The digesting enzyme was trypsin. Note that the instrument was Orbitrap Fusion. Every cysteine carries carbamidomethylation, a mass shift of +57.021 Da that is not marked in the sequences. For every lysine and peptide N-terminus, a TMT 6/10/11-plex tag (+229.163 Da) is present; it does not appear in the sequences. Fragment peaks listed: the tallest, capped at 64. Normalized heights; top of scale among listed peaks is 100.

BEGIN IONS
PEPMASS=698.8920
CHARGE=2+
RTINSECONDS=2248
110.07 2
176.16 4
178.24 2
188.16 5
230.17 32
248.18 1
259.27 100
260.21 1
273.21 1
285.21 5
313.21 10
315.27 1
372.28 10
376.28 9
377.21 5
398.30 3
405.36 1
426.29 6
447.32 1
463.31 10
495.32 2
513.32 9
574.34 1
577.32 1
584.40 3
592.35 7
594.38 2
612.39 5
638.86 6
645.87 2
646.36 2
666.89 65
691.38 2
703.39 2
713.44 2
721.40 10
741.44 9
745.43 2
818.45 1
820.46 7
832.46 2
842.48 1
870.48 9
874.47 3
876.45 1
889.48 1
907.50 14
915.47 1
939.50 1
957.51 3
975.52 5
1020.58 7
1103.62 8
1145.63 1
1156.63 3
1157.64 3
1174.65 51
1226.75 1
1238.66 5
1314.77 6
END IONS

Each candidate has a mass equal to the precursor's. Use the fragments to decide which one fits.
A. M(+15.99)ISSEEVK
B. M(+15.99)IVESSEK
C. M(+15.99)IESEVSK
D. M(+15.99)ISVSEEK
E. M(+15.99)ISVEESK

The answer is E. Counting the matched b and y ions gives 6 for A, 5 for B, 5 for C, 7 for D and 9 for E.

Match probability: 99%
Peaks accounted for:
- precursor-CH4SO^2+, 666.89
- intact tag, 230.17
- y6, 907.50
- y2, 463.31
- y4, 721.40
- y1, 376.28
- b3-CH4SO, 513.32
- b5-CH4SO, 741.44
- b6-CH4SO, 870.48
- y3, 592.35
- y5, 820.46
- y7, 1020.58
- b2-CH4SO, 426.29
- b4-CH4SO, 612.39
- b1, 377.21
- b7-CH4SO, 957.51
- y4-H2O, 703.39
- y3-H2O, 574.34
- y6-H2O, 889.48
- b3, 577.32